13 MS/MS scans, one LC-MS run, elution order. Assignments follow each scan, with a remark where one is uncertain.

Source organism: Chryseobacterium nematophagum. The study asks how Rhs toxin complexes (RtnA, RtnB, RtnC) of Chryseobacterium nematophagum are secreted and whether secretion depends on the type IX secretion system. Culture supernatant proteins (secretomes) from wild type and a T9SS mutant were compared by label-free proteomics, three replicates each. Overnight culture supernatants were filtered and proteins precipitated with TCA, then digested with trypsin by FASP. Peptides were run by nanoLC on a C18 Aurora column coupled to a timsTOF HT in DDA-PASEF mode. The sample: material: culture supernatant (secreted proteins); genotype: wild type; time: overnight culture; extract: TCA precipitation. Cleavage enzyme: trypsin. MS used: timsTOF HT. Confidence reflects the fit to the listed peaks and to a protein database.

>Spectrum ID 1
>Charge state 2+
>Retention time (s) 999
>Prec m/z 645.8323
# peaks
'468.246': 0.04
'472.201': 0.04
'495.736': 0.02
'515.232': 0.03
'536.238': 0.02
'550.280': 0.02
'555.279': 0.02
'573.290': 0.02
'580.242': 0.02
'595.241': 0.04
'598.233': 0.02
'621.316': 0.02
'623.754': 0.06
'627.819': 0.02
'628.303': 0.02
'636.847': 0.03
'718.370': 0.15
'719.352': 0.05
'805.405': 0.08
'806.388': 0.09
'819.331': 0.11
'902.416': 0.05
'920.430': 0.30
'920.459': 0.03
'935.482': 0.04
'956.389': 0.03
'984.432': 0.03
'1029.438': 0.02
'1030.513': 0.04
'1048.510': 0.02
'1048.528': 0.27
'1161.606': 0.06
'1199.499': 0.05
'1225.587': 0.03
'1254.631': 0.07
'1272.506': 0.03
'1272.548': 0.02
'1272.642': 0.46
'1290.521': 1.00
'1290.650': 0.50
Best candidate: EIKN[+0.9840]SPANTSTK (0.99)
Molecular formula: C53H91N15O22 | Error: +2.9 ppm
Fragment ions: 468.25 is b4-H2O, 550.28 is y5, 555.28 is b5-H2O, 573.29 is b5, 621.32 is y6, 718.37 is y7, 805.41 is y8, 902.42 is y9-H2O, 920.43 is y9, 1030.51 is y10-H2O, 1048.53 is y10, 1161.61 is y11, 1290.65 is p

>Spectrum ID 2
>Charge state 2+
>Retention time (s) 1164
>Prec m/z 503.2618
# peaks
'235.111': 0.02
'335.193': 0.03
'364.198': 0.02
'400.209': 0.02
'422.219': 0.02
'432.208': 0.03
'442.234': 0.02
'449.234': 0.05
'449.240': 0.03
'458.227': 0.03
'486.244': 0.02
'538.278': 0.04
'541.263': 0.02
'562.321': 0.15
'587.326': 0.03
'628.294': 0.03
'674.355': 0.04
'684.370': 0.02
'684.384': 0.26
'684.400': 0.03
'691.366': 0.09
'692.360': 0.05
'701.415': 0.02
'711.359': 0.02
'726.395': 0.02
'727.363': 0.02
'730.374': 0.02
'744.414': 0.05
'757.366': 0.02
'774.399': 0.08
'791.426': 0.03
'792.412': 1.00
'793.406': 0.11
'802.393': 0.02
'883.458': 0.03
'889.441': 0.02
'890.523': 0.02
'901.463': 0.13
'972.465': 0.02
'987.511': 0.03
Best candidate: NVTQ[+0.9840]INTSK (0.99)
Molecular formula: C41H72N12O17 | Error: -4.8 ppm
Fragment ions: 335.19 is y3, 432.21 is y4-NH3, 449.23 is y4, 458.23 is TQ[+0.9840]IN internal, 562.32 is y5, 691.37 is y6, 774.40 is y7-H2O, 792.41 is y7

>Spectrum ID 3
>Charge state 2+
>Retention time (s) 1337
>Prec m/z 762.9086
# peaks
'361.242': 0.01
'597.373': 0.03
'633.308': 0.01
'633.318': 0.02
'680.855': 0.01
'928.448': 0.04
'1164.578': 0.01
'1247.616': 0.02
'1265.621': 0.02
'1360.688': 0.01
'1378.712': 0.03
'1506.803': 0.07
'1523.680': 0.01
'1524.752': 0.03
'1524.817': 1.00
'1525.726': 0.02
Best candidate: NSITRPGSDHVTLK (0.90)
Molecular formula: C64H109N21O22 | Error: -1.9 ppm
Fragment ions: 361.24 is y3, 597.37 is y5, 633.32 is b12^2, 680.86 is b13-H2O^2, 928.45 is b9, 1164.58 is b11, 1247.62 is b12-H2O, 1265.62 is b12, 1360.69 is b13-H2O, 1378.71 is b13, 1524.82 is p

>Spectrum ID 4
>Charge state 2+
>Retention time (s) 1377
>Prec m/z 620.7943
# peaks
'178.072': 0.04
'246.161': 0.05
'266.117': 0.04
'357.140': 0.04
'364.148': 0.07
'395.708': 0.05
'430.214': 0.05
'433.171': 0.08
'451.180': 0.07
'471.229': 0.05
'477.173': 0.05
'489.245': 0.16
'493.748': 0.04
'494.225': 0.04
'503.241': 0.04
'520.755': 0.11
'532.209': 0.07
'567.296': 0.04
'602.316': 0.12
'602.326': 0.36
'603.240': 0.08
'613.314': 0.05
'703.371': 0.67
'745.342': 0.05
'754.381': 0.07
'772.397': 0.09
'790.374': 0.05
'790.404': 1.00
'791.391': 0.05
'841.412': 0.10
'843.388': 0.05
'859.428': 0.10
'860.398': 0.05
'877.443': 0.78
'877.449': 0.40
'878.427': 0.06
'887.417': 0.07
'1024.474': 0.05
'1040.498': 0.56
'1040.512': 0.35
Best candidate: AEYSSTLQ[+0.9840]NAR (0.65) or AEYSSTLQN[+0.9840]AR (0.35)
Too few site-determining ions to place the modification firmly.
Fragment ions, taking the likeliest candidate: 246.16 is y2, 364.15 is b3, 395.71 is y7^2, 430.21 is y8-H2O^2, 433.17 is b4-H2O, 451.18 is b4, 471.23 is y4-H2O, 489.25 is y4, 520.76 is y9^2, 602.33 is y5, 703.37 is y6, 772.40 is y7-H2O, 790.40 is y7, 859.43 is y8-H2O, 860.40 is y8-NH3, 877.44 is y8, 1040.50 is y9

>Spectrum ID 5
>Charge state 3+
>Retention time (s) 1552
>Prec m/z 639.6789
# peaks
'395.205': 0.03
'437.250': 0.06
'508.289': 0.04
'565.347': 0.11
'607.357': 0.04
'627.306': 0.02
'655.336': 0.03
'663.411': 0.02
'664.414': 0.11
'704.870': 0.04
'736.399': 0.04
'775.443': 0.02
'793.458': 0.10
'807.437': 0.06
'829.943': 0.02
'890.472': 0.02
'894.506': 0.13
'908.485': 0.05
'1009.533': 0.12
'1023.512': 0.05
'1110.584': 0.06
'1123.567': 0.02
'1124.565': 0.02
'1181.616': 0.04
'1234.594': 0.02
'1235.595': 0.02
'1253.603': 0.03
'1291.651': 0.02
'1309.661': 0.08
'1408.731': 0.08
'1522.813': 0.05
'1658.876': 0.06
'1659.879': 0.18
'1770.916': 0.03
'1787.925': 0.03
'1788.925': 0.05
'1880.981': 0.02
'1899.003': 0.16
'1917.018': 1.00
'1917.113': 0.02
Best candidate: KEHLVEATN[+0.9840]TEVKVYR (0.99)
Molecular formula: C84H137N23O28 | Error: +7.6 ppm
Fragment ions: 395.21 is b3, 437.25 is y3, 508.29 is b4, 565.35 is y4, 607.36 is b5, 627.31 is b11^2, 664.41 is y5, 736.40 is b6, 775.44 is y6-H2O, 793.46 is y6, 807.44 is b7, 890.47 is b8-H2O, 894.51 is y7, 908.49 is b8, 1009.53 is y8, 1023.51 is b9, 1110.58 is y9, 1124.57 is b10, 1181.62 is y10, 1235.60 is b11-H2O, 1253.60 is b11, 1522.81 is y13, 1659.88 is y14, 1770.92 is y15-H2O, 1788.93 is y15, 1917.02 is p

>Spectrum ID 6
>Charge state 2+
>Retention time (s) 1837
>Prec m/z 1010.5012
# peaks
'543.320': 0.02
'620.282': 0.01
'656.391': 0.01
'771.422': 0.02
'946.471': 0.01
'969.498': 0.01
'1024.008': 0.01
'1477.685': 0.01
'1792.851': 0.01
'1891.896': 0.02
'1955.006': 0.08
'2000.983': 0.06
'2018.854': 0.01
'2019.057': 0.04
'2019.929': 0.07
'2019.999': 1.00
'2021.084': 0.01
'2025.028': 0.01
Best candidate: KVTVDIN[+0.9840]GKVETDM[+15.9949]YYK (0.90)
Molecular formula: C89H142N20O31S | Error: +0.4 ppm
Fragment ions: 543.32 is b5, 620.28 is y4, 656.39 is b6, 771.42 is b7, 946.47 is y16^2, 1477.69 is y12, 1792.85 is y15, 1891.90 is y16, 2020.00 is p

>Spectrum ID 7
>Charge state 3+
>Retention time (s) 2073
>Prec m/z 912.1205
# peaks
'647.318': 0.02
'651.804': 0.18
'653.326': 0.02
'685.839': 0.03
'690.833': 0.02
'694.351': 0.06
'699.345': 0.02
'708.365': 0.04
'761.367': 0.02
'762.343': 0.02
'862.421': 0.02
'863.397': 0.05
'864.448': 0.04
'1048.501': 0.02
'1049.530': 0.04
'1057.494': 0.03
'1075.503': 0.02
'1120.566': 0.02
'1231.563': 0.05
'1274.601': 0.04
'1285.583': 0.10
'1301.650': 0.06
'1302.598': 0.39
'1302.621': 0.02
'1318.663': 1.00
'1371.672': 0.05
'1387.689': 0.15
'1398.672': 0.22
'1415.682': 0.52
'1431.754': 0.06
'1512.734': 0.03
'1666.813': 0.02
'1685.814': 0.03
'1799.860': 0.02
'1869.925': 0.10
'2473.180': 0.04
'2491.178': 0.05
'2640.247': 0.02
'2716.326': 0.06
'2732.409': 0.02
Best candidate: AKTC[+57.0215]SVNTPTGNAIPTANAGADYTIPK selected as M+1 (0.90)
Molecular formula: C116H189N33O41S
Fragment ions: 647.32 is b6, 651.80 is b13^2, 699.35 is b14-H2O^2, 761.37 is b7, 862.42 is b8, 864.45 is y8, 1048.50 is b22-NH3^2, 1049.53 is y10, 1120.57 is y11, 1231.56 is b12, 1285.58 is b13-NH3, 1301.65 is y13-NH3, 1302.62 is b13, 1318.66 is y13, 1398.67 is b14-NH3, 1415.68 is b14, 1431.75 is y14, 1512.73 is b15, 1666.81 is b17-H2O, 1869.93 is b19, 2473.18 is b25-NH3

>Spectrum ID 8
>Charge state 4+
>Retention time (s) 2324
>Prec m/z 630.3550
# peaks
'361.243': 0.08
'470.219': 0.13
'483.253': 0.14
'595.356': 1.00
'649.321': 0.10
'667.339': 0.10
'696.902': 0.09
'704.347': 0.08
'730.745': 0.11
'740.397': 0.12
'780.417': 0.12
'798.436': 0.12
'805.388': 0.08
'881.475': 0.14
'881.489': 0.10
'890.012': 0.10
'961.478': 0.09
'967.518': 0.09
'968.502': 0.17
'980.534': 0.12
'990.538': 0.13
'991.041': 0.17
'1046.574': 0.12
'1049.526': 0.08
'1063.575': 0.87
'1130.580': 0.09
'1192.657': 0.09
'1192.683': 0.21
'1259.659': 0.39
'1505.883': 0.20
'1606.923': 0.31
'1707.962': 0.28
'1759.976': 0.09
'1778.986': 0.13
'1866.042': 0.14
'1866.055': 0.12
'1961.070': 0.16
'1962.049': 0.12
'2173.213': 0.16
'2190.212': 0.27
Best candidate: TNIPINSATTLTVKPGLSN[+0.9840]PHTIK (0.90)
Molecular formula: C111H188N30O36 | Error: +4.2 ppm
Fragment ions: 361.24 is y3, 483.25 is PINSA internal, 595.36 is y5, 696.90 is y13^2, 730.75 is y21^3, 740.40 is b7, 881.49 is y17-NH3^2, 890.01 is y17^2, 967.52 is y9, 990.54 is y19^2, 991.04 is y19^2 isotope, 1046.57 is y10-H2O, 1192.66 is y11, 1505.88 is y14, 1606.92 is y15, 1707.96 is y16, 1778.99 is y17, 1866.04 is y18, 1962.05 is y19-H2O, 2173.21 is y21-NH3, 2190.21 is y21

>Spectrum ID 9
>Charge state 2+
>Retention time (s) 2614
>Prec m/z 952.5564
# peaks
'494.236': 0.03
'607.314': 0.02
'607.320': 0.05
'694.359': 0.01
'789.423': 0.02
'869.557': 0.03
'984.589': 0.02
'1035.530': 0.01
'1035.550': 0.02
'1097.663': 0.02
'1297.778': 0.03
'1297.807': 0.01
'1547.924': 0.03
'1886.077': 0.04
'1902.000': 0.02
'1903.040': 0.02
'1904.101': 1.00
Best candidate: NIQ[+0.9840]HISIIDPTGIVVKR (0.50) or N[+0.9840]IQHISIIDPTGIVVKR (0.40)
Too few site-determining ions to place the modification firmly.
Fragment ions, taking the likeliest candidate: 494.24 is b4, 607.32 is b5, 694.36 is b6, 789.42 is b7-H2O, 869.56 is y8, 984.59 is y9, 1035.55 is b9, 1097.66 is y10, 1297.78 is y12, 1547.92 is y14, 1904.10 is p

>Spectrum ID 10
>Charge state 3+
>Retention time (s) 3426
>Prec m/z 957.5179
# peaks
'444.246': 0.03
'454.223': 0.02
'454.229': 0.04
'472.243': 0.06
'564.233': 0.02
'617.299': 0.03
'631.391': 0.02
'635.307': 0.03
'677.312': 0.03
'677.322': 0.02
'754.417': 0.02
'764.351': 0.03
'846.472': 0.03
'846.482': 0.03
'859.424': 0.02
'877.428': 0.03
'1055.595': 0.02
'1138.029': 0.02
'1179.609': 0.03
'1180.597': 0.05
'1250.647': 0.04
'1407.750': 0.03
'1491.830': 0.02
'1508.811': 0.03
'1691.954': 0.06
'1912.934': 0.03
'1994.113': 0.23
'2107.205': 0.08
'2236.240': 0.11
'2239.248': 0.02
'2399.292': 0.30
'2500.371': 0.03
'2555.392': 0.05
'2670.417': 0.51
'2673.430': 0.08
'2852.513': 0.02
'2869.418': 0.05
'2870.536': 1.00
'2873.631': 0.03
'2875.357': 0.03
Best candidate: TVN[+0.9840]GVYEIPVVVHVIAPTGASLGTAYNK (0.85)
Molecular formula: C131H208N32O40 | Error: +3.2 ppm
Fragment ions: 444.25 is a5, 454.23 is b5-H2O, 472.24 is b5, 617.30 is b6-H2O, 631.39 is PVVVHV internal, 635.31 is b6, 754.42 is b14^2, 764.35 is b7, 846.47 is b16^2, 859.42 is b8-H2O, 877.43 is b8, 1179.61 is y12, 1250.65 is y13, 1691.95 is b16, 1994.11 is y20, 2107.21 is y21, 2236.24 is y22, 2399.29 is y23, 2555.39 is y25, 2670.42 is y26, 2870.54 is p

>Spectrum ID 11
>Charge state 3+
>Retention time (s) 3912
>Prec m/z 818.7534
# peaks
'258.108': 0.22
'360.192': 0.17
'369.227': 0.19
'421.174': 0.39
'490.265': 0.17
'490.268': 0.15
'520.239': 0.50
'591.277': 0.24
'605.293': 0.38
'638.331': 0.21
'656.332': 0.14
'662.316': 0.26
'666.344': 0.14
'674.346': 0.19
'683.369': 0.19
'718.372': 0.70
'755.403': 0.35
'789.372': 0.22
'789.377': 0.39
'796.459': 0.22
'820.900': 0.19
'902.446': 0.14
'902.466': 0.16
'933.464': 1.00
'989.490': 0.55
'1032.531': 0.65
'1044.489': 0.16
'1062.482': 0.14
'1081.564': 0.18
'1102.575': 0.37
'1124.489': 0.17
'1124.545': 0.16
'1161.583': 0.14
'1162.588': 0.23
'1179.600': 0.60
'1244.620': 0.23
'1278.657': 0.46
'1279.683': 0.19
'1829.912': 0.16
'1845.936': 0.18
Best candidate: DAAYVAAQNGTIVFVNTLDGSAAGK selected as M+1 (0.90)
Molecular formula: C107H169N29O37
Fragment ions: 258.11 is b3, 421.17 is b4, 490.27 is y6, 520.24 is b5, 591.28 is b6, 605.29 is y7, 662.32 is b7, 718.37 is y8, 933.46 is y10, 1032.53 is y11, 1062.48 is b11, 1161.58 is y12-H2O, 1162.59 is y12-H2O isotope, 1179.60 is y12, 1278.66 is y13, 1845.94 is y19-NH3

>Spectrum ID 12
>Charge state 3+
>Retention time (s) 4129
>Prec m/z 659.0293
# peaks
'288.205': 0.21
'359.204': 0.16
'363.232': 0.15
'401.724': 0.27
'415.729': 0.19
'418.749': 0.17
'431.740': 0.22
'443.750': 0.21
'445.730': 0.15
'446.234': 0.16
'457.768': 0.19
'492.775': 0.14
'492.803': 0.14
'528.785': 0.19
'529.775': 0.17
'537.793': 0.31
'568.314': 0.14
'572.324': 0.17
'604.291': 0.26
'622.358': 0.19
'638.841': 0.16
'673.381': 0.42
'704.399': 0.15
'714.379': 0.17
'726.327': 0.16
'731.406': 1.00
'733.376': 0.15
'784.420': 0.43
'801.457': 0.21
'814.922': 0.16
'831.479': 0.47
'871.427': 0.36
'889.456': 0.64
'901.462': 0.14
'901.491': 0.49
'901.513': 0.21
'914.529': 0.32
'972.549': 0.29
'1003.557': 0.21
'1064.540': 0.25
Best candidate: GFRGEALASIAAVSQVELR selected as M+1 (0.40)
Fragment ions: 288.21 is y2, 492.78 is b10-H2O^2, 528.79 is b11-NH3^2, 622.36 is y12^2, 714.38 is y6-NH3, 731.41 is y6, 784.42 is b8-H2O, 889.46 is b9, 901.51 is y8, 972.55 is y9

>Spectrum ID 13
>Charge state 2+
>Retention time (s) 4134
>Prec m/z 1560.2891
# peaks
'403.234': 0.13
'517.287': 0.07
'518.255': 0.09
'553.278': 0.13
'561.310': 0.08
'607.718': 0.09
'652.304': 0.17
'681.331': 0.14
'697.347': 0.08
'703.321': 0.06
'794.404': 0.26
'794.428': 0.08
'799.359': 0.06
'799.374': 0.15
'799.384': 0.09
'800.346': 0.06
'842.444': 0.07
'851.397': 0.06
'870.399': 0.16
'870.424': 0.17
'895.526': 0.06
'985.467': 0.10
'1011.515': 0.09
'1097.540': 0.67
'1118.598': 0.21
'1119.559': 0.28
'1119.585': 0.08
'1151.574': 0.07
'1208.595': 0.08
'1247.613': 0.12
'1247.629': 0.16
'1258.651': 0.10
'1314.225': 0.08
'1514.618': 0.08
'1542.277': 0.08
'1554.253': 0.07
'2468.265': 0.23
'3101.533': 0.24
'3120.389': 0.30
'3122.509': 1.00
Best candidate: AGFYGGVFANIPVASSFSVQPEVLYN[+0.9840]GAGAK selected as M+1 (0.90)
Molecular formula: C145H212N34O43
Fragment ions: 403.23 is y5, 518.26 is y6, 652.30 is b7, 681.33 is y7, 794.40 is y8, 799.37 is b8, 870.42 is b9, 1011.52 is y20^2, 1097.54 is b11, 1119.56 is y11, 1151.57 is y23-H2O^2, 1247.63 is y12